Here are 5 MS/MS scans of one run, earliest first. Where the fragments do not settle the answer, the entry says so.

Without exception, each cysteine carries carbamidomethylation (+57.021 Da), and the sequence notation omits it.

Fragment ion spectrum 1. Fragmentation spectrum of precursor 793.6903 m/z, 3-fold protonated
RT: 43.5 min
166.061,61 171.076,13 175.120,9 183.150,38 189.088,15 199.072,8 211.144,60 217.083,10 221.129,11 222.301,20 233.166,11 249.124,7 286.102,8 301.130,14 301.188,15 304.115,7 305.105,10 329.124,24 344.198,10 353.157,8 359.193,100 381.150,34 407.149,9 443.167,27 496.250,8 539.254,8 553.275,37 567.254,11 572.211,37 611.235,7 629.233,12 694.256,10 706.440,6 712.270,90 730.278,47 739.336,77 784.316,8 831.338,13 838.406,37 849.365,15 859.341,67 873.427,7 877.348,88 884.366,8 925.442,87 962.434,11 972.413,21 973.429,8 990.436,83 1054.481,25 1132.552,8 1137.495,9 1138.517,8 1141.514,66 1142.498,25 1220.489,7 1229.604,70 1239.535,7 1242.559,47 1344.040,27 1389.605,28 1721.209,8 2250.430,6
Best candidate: [Formyl]-HYNEGTFLFTSESVGEGHPDK
Certainty: probable
PTMs: formylation on the N-terminus | Elemental formula: C105H147N27O37 | Monoisotopic mass: 2378.0451 Da | Measured neutral mass: 2378.049 Da
Peak assignments:
  359.19 y3
  496.25 y4
  553.28 y5
  739.34 y7
  838.41 y8
  925.44 y9
  1054.48 y10
  1141.51 y11
  1242.56 y12
  166.06 b1
  329.12 b2
  443.17 b3
  572.21 b4
  629.23 b5
  730.28 b6
  877.35 b7
  990.44 b8
  1137.50 b9
  712.27 b6-H2O
  859.34 b7-H2O
  972.41 b8-H2O
  301.13 a2
  962.43 a8
  171.08 int. TS-H2O
  189.09 int. TS
  199.07 int. SE-H2O
  217.08 int. SE
  221.13 int. TF-CO
  249.12 int. TF
  286.10 int. SES-H2O
  304.12 int. SES
  381.15 int. GEGH

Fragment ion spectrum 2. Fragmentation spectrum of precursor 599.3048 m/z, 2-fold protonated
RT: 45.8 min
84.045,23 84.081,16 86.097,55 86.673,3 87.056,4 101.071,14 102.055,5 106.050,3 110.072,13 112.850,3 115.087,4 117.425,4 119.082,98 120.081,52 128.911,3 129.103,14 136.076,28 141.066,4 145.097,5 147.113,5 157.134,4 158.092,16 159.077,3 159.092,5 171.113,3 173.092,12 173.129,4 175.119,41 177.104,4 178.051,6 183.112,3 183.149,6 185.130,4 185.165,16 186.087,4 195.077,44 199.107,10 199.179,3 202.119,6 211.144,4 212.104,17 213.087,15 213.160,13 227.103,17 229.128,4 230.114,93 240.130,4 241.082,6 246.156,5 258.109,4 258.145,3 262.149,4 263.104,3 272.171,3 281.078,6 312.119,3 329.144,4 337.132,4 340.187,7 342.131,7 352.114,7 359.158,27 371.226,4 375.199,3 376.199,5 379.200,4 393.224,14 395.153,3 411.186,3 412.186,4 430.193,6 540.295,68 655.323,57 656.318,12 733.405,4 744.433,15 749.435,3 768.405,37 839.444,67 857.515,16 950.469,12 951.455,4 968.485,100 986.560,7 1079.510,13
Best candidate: TQEAIDFFAR
Certainty: secure
PTMs: none | Elemental formula: C54H80N14O17 | Monoisotopic mass: 1196.5826 Da | Measured neutral mass: 1196.595 Da
Peak assignments:
  175.12 y1
  246.16 y2
  393.22 y3
  540.30 y4
  655.32 y5
  768.41 y6
  839.44 y7
  968.49 y8
  230.11 b2
  359.16 b3
  430.19 b4
  158.09 y1-NH3
  229.13 y2-NH3
  376.20 y3-NH3
  950.47 y8-H2O
  951.46 y8-NH3
  1079.51 y9-NH3
  212.10 b2-H2O
  213.09 b2-NH3
  342.13 b3-NH3
  412.19 b4-H2O
  202.12 a2
  157.13 int. AI-CO
  185.13 int. AI
  258.11 int. QE
  263.10 int. DF
  329.14 int. QEA
  84.05 E-H2O immonium
  86.10 L/I immonium
  101.07 Q immonium
  102.06 E immonium
  120.08 F immonium

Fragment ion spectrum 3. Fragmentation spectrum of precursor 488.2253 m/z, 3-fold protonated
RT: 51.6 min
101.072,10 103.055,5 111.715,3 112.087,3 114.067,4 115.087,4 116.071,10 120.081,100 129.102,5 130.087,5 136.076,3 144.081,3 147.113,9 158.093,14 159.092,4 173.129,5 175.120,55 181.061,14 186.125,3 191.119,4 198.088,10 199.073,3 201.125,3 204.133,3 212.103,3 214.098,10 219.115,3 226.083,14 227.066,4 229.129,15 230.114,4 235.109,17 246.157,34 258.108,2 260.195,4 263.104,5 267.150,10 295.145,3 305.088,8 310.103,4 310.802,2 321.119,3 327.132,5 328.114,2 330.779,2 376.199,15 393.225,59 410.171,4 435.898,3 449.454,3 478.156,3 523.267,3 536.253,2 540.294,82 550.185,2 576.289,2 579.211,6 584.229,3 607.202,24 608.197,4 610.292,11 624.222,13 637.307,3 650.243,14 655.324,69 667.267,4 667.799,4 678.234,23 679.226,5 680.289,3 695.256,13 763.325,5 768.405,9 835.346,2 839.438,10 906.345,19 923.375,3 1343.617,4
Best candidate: QDTQEAIDFFAR, carrying a sodium ion in place of a proton (+21.982 Da) at an undetermined site
Certainty: probable
Measured neutral mass: 1461.654 Da
Peak assignments:
  175.12 y1
  246.16 y2
  393.23 y3
  540.29 y4
  655.32 y5
  768.41 y6
  839.44 y7
  610.29 y10²⁺
  667.80 y11²⁺
  624.22 b5
  695.26 b6
  923.38 b8
  158.09 y1-NH3
  229.13 y2-NH3
  376.20 y3-NH3
  523.27 y4-NH3
  637.31 y5-H2O
  226.08 b2-H2O
  227.07 b2-NH3
  327.13 b3-H2O
  328.11 b3-NH3
  607.20 b5-NH3
  678.23 b6-NH3
  906.35 b8-NH3
  101.07 a1
  667.27 a6
  191.12 int. FA-CO
  212.10 int. TQ-H2O
  219.12 int. FA
  230.11 int. TQ
  235.11 int. DF-CO
  263.10 int. DF
  267.15 int. FF-CO
  295.15 int. FF
  410.17 int. DFF
  112.09 R-NH3 immonium
  120.08 F immonium

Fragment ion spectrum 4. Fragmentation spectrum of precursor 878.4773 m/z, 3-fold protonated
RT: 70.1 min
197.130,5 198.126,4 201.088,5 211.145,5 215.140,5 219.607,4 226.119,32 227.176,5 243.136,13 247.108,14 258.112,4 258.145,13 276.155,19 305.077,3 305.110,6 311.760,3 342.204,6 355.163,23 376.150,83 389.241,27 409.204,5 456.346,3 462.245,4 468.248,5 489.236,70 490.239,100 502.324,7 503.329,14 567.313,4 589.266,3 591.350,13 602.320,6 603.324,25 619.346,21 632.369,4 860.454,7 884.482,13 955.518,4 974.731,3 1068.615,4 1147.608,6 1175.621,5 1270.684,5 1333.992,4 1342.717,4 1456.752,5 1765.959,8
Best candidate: no confident match
Measured neutral mass: 2632.410 Da

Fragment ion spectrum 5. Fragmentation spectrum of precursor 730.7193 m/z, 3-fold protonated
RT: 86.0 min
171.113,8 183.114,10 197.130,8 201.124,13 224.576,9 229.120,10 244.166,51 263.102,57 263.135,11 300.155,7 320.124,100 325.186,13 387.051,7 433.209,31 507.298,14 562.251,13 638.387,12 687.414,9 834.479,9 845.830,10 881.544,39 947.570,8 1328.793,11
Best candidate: [Formyl]-YAGLEVESPTSFPVQSLIPK
Certainty: uncertain
Measured neutral mass: 2189.136 Da
Peak assignments:
  244.17 y2
  881.54 y8
  263.10 b2
  320.12 b3
  433.21 b4
  562.25 b5
  171.11 int. GL
  183.11 int. SL-H2O
  197.13 int. PV
  201.12 int. SL
  229.12 int. EV
  300.16 int. GLE
  325.19 int. PVQ
  638.39 int. PVQSLI

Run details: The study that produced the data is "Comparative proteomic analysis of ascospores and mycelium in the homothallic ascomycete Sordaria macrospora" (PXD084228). The analysed material came from Sordaria macrospora. Conditions of this sample: genotype: wild type; medium: SWG medium. Peptides were generated by digestion with trypsin. The spectra come from Q Exactive HF, and fragmentation was by HCD.